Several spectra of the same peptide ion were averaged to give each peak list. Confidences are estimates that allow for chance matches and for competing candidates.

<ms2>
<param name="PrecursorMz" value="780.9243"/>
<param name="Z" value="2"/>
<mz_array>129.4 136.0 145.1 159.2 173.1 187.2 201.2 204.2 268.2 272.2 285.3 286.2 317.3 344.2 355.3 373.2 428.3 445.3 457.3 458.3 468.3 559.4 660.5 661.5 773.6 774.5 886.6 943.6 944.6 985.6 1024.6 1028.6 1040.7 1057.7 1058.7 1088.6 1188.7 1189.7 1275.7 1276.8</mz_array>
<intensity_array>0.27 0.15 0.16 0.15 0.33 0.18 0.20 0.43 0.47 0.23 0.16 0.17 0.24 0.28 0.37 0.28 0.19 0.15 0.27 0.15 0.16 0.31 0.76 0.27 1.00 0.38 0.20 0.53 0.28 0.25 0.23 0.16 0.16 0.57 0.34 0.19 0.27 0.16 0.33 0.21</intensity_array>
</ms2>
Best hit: ATLSMNGIITNQIGK
Estimated confidence: high
Share of listed intensity explained: 78%
Cleavages seen: 12 of 14
From protein: Riboflavin biosynthesis protein PYRD, chloroplastic (PYRD, B6TRH4)
Peak annotations: 145.1 -> a2, 173.1 -> b2, 187.2 -> y2-NH3, 204.2 -> y2, 268.2 -> b3-H2O, 286.2 -> b3, 317.3 -> y3, 355.3 -> b4-H2O, 373.2 -> b4, 428.3 -> y4-NH3, 445.3 -> y4, 559.4 -> y5, 660.5 -> y6, 661.5 -> y6 isotope, 773.6 -> y7, 774.5 -> y7 isotope, 886.6 -> y8, 943.6 -> y9, 944.6 -> y9 isotope, 985.6 -> b10-NH3, 1040.7 -> y10-NH3, 1057.7 -> y10, 1058.7 -> y10 isotope, 1188.7 -> y11, 1189.7 -> y11 isotope, 1275.7 -> y12, 1276.8 -> y12 isotope

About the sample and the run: The sample was sourced from Zea mays. The method of fragmentation was HCD. The fragment scans are low resolution (about ±0.5 m/z).